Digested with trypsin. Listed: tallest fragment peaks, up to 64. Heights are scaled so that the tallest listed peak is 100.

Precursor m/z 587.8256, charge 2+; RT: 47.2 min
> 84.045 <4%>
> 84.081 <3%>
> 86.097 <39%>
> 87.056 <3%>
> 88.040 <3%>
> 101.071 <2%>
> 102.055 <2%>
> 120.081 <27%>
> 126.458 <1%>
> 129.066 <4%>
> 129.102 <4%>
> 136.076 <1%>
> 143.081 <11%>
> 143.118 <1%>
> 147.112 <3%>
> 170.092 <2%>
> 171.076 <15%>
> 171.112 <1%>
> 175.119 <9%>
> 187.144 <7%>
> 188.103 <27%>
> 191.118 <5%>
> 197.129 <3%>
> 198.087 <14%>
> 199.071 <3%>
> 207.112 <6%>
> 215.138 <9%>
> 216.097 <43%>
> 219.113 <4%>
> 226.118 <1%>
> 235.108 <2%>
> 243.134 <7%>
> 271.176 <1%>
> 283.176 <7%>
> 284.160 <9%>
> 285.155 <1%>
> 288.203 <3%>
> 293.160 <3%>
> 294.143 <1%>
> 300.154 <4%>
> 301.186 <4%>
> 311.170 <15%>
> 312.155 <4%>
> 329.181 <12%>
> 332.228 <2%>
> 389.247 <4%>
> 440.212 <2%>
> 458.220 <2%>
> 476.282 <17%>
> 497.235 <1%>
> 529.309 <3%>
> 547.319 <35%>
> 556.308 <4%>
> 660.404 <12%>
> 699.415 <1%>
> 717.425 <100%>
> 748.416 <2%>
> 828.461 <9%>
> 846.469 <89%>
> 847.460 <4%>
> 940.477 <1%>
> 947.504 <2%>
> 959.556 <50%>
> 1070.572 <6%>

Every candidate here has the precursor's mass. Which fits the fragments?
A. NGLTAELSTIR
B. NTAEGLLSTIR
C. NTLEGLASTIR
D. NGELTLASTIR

NTLEGLASTIR, candidate C. Matched b and y fragment ions: 5 for A, 6 for B, 12 for C and 6 for D.

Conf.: 0.99
Ion assignments:
ion	m/z
y1	175.119
y2	288.203
y3	389.247
y4	476.282
y5	547.319
y6	660.404
y7	717.425
y8	846.469
y9	959.556
b2	216.097
b3	329.181
b4	458.220
y2-NH3	271.176
y5-H2O	529.309
y7-H2O	699.415
y8-H2O	828.461
b2-H2O	198.087
b2-NH3	199.071
b3-H2O	311.170
b3-NH3	312.155
b4-H2O	440.212
b5-H2O	497.235
a1	87.056
a2	188.103
a3	301.186
GL-CO internal	143.118
GL internal	171.112
TL-CO internal	187.144
TL-H2O internal	197.129
TL internal	215.138
LE internal	243.134
LEG internal	300.154
imm(E-H2O)	84.045
imm(L/I)	86.097
imm(E)	102.055